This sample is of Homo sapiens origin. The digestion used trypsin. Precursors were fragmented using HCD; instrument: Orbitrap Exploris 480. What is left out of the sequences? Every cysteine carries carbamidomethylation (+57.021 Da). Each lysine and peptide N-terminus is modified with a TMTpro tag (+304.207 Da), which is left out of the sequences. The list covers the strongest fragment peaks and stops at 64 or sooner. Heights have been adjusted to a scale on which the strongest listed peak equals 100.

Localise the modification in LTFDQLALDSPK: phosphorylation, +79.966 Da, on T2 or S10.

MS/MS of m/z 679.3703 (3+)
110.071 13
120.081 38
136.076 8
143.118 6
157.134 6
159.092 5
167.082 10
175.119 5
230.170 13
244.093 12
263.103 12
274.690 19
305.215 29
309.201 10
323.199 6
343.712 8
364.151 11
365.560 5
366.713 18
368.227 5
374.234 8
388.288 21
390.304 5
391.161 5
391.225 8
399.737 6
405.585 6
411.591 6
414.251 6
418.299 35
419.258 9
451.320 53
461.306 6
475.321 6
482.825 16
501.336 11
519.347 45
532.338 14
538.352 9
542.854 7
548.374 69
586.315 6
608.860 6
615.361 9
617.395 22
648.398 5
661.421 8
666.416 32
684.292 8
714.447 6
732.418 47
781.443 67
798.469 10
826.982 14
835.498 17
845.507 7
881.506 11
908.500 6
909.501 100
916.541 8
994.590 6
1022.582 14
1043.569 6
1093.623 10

The peptide is LTFDQLALDS[Phospho]PK; the site is S10. The ions b2+ at 519.347, b4+ at 781.443 and b5+ at 909.501 fit S10 and not T2.

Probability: 0.99
Assignments: b5+ = 909.501, y2+ = 548.374, b4+ = 781.443, y1+ = 451.320, y4-H3PO4+ = 732.418, b2+ = 519.347, immonium F = 120.081, b1+ = 418.299, b3+ = 666.416, whole tag = 305.215, y3-H3PO4+ = 617.395, y2++ = 274.690, y4-H3PO4++ = 366.713, b6+ = 1022.582, internal DQ = 244.093, internal FD = 263.103, internal TFD = 364.151, a5+ = 881.506, b2-H2O+ = 501.336, y3-H3PO4++ = 309.201, b7+ = 1093.623, y6-H3PO4+ = 916.541, y5-H3PO4+ = 845.507, a6+ = 994.590, internal FDQ = 391.161, a1+ = 390.304, b3-H2O+ = 648.398